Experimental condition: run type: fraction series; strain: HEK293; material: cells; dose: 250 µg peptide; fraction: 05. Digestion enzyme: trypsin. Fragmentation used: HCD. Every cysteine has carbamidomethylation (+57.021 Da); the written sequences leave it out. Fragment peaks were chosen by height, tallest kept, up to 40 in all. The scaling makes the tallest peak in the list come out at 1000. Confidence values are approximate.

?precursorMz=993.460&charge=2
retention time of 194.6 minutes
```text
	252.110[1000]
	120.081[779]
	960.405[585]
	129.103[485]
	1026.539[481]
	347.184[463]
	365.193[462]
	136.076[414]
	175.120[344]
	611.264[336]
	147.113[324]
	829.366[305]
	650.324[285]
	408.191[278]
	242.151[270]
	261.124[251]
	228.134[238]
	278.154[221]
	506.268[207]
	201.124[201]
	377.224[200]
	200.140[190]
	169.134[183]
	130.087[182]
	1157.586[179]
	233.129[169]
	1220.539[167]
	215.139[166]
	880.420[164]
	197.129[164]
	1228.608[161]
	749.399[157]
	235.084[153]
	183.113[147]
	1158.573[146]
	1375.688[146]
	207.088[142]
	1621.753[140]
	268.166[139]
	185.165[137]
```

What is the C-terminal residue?
Lysine, symbol K.

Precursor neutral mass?
By the relation M = (m/z − 1.00728) × 2, M is 1984.905 Da.

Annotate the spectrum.
b2+: 252.110
immonium F: 120.081
b8+: 960.405
y1-H2O+: 129.103
y8+: 1026.539
b3-H2O+: 347.184
b3+: 365.193
immonium Y: 136.076
b5+: 611.264
y1+: 147.113
b7+: 829.366
int. PYFIQ(+0.98): 650.324
int. PYF: 408.191
y2-NH3+: 261.124
int. NI: 228.134
y2+: 278.154
y4+: 506.268
y3+: 377.224
int. NI-CO: 200.140
y1-NH3+: 130.087
y9+: 1157.586
b10+: 1220.539
y10+: 1228.608
y6-NH3+: 749.399
b2-NH3+: 235.084
y11+: 1375.688
y13+: 1621.753

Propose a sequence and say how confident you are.
- HNIMDFAMPYFIQ(+0.98)VMK (fairly high)

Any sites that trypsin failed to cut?
No.

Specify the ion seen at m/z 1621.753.
It is y13+ at m/z 1621.753: the last 13 residues (MDFAMPYFIQVMK), charge 1+.